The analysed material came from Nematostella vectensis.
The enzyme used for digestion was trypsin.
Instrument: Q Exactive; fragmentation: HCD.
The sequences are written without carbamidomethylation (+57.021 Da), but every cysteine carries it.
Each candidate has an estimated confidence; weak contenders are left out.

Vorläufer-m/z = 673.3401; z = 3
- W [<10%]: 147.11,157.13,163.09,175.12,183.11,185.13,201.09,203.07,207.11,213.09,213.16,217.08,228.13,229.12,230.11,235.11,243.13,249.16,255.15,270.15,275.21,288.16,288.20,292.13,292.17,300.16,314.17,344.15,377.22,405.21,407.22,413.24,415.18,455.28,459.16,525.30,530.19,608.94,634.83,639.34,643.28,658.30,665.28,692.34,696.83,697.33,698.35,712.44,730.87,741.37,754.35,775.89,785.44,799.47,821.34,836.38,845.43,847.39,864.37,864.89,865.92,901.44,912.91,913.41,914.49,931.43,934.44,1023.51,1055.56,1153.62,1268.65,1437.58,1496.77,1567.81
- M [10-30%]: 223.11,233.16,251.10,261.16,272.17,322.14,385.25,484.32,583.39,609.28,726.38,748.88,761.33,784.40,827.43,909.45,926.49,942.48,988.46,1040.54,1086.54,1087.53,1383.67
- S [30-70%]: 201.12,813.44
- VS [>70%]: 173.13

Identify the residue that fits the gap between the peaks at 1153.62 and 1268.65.
The peaks are 115.03 apart, matching aspartate (D) with residue mass 115.03.

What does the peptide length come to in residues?
18 residues in total.

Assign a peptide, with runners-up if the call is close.
SLSYALDDLNVTSNSYKK [very high]

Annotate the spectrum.
147.11  y1
275.21  y2
525.30  y4
639.34  y5
726.38  y6
827.43  y7
926.49  y8
1040.54  y9
1153.62  y10
1268.65  y11
634.83  y11(2+)
1383.67  y12
692.34  y12(2+)
1496.77  y13
748.88  y13(2+)
1567.81  y14
784.40  y14(2+)
865.92  y15(2+)
909.45  y16(2+)
201.12  b2
288.16  b3
405.21  y7-H2O(2+)
1023.51  y9-NH3
775.89  y14-NH3(2+)
183.11  b2-H2O
270.15  b3-H2O
847.39  b8-H2O
173.13  a2
300.16  internal ALD
322.14  internal SYA
344.15  internal LDD
415.18  internal ALDD
Probable co-eluting peptide: YKPMDDAIGDDSEVVIPR, charge 3, m/z 673.99; its peaks: y1 175.12, y2 272.17, b2 292.17, y3 385.25, y4 484.32, y5 583.39, y6 712.44, y7 799.47, b7 821.34, b8 934.44, y10 1086.54, b13 1437.58